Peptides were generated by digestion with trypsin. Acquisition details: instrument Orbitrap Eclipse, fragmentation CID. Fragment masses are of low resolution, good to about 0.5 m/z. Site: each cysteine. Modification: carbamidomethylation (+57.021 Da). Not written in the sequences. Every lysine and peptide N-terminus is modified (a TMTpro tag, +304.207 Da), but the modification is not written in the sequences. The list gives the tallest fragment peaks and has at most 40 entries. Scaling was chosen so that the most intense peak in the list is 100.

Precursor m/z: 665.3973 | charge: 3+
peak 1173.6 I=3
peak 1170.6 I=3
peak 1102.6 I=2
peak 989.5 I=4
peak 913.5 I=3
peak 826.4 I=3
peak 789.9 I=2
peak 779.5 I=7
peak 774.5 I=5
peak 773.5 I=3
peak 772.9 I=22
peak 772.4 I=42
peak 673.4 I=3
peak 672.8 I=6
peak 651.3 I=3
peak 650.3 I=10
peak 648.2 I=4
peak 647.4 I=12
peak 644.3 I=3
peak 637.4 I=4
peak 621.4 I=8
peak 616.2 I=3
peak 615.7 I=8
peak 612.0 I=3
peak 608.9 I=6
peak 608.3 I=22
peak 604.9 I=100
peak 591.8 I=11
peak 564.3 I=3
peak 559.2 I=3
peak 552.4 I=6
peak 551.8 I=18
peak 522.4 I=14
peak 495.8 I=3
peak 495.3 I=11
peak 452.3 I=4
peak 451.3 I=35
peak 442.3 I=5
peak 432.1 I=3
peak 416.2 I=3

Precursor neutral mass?
(m/z − 1.00728) × 3 = 1993.170 Da.

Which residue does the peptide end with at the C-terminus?
Lysine, symbol K.

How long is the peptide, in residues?
Residues: 14.

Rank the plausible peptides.
AVEAVSGALLEQAK
Estimated confidence: 99%
Other possibilities: none

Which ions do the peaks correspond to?
451.3 is y1, 522.4 is y2, 650.3 is y3, 779.5 is y4, 774.5 is b5, 989.5 is b8, 495.3 is b8++, 1102.6 is b9, 551.8 is b9++, 608.3 is b10++, 672.8 is b11++, 772.4 is b13++, 647.4 is a4, 452.3 is y1 isotope, 651.3 is y3 isotope